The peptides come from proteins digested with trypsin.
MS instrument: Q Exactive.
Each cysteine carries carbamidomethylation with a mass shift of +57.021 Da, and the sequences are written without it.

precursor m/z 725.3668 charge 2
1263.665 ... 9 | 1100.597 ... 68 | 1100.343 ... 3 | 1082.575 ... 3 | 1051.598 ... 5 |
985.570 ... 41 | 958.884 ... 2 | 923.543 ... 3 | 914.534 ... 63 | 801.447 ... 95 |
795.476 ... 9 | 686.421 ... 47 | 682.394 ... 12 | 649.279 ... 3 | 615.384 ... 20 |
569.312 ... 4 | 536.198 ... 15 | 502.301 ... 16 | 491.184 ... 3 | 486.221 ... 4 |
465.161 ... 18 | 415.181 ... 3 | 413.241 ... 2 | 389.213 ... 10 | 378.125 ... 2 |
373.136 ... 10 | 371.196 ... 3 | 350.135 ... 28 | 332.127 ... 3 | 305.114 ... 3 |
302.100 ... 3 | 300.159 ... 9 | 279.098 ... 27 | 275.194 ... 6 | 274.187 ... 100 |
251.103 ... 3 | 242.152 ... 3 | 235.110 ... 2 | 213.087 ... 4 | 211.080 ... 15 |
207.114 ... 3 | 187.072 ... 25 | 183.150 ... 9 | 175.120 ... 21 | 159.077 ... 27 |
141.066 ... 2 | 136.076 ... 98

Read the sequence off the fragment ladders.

Taking the precursor at m/z 725.3668 with its charge of 2+, we get a neutral mass of 1448.719 Da.

y fragments, read from the C-terminus, starting with one water and one proton (19.018):
y1 175.120: +156.102 = R
y2 274.187: +99.067 = V
y3 389.213: +115.026 = D
y4 502.301: +113.088 = L/I
y5 615.384: +113.083 = L/I
y6 686.421: +71.037 = A
y7 801.447: +115.026 = D
y8 914.534: +113.087 = L/I
y9 985.570: +71.036 = A
y10 1100.597: +115.027 = D
y11 1263.665: +163.068 = Y
Last y ion to MH+: 186.06 = a gap that could be W, or A + D, or E + G

The b-ion series, read from the N-terminus, with a start of 1.007 (one proton):
b? 187.072: +186.065 = a gap that could be W, or A + D, or E + G
b? 350.135: +163.063 = Y
b? 465.161: +115.026 = D
b? 536.198: +71.037 = A
b? 649.279: +113.081 = L/I

What the steps support is [gap 186.065]YDALDALLDVR; they leave the rest open. Any L could be I.

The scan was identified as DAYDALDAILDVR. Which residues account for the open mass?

186.065: DA, 186.064 by calculation
Its calculated mass is 1448.715 Da, and the precursor gives 1448.719.

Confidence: high, 99%
Peak labels: 136.076 imm. Y; 159.077 a_2; 175.120 y_1; 187.072 b_2; 207.114 int AY-CO; 235.110 int AY; 251.103 int YD-CO; 274.187 y_2; 279.098 int YD; 300.159 int DAL; 332.127 b_3-H2O; 350.135 b_3; 371.196 int ALDA; 389.213 y_3; 413.241 int LDAI; 415.181 int DALD; 465.161 b_4; 502.301 y_4; 536.198 b_5; 615.384 y_5; 649.279 b_6; 686.421 y_6; 801.447 y_7; 914.534 y_8; 985.570 y_9; 1082.575 y_10-H2O; 1100.597 y_10; 1263.665 y_11